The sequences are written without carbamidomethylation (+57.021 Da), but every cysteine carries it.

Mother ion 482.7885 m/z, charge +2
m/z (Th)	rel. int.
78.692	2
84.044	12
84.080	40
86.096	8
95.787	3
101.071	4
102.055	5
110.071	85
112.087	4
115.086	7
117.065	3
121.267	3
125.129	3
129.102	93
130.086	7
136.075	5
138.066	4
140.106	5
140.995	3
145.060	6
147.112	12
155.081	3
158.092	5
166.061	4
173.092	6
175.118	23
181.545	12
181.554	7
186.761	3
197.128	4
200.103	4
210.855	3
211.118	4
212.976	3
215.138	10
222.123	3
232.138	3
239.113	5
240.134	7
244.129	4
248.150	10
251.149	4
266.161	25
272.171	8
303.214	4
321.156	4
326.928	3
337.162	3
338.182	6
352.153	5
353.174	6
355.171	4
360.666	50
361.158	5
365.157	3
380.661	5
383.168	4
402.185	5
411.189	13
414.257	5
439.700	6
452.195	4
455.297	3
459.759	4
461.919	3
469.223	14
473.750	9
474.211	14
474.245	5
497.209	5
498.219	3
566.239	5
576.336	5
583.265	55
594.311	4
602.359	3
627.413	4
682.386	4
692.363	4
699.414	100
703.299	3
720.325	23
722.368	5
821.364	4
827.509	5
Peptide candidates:
1. HKPSVK[Propionyl]GR: 85%
Mods: propionylation on K6 | Molecular formula: C42H73N15O11 | Calculated mass: 963.5614 Da | Error: +1.1 ppm | Intensity explained: 35% | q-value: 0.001 | From protein: T-complex protein 1 subunit zeta (CCT6A, P40227) | Protein positions: 425-432 | Protein's organism: Homo sapiens | Observed mass: 963.562 Da | Order not fixed by the main ion series: S4-K6
Peak annotations: 175.12 = y1, 232.14 = y2, 602.36 = y5, 699.41 = y6, 827.51 = y7, 414.26 = y7(2+), 266.16 = b2, 158.09 = y1-17, 682.39 = y6-17, 248.15 = b2-18, 84.08 = imm(K-17), 110.07 = imm(H), 112.09 = imm(R-17)

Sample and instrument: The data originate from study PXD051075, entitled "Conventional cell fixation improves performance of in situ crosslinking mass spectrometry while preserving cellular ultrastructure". The study covers Escherichia coli and Homo sapiens. Sample details: strain: A549; material: cells; treatment: no fixation; dose: 1 mM labeling reagent; time: 30 min labeling; medium: Ham's F-12K with 10% FBS. Digested with trypsin. Setup: Orbitrap Eclipse, HCD.